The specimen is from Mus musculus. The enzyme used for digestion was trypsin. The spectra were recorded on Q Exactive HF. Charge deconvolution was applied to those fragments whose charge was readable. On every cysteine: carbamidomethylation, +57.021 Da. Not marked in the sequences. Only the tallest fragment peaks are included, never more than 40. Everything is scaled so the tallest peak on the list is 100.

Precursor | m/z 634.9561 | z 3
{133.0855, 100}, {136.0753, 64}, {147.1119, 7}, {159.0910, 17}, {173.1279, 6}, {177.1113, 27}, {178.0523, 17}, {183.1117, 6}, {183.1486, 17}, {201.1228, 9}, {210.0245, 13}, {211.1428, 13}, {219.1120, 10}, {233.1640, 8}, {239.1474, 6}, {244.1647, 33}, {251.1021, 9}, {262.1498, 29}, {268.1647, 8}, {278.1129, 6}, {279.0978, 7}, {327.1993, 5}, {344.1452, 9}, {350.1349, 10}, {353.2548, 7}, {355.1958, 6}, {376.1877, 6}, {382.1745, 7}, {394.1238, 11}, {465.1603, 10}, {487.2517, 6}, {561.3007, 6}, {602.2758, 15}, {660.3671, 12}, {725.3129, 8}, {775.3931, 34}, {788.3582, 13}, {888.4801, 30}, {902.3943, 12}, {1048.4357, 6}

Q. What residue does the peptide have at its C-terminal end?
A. Lysine, K.

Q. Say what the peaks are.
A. y1 (147.1119), y2 (244.1647), y4 (487.2517), y5 (602.2758), y6 (788.3582), y7 (902.3943), b3 (344.1452), b6 (725.3129), y3-H2O (355.1958), y8-NH3 (1048.4357), a2 (201.1228), int(DYA) (350.1349), int(YAF) (382.1745), int(DDY) (394.1238), int(DDYA) (465.1603), immonium Y (136.0753), immonium W (159.0910)

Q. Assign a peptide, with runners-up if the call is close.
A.
  LDDYAFLYNWDNEPK, 99%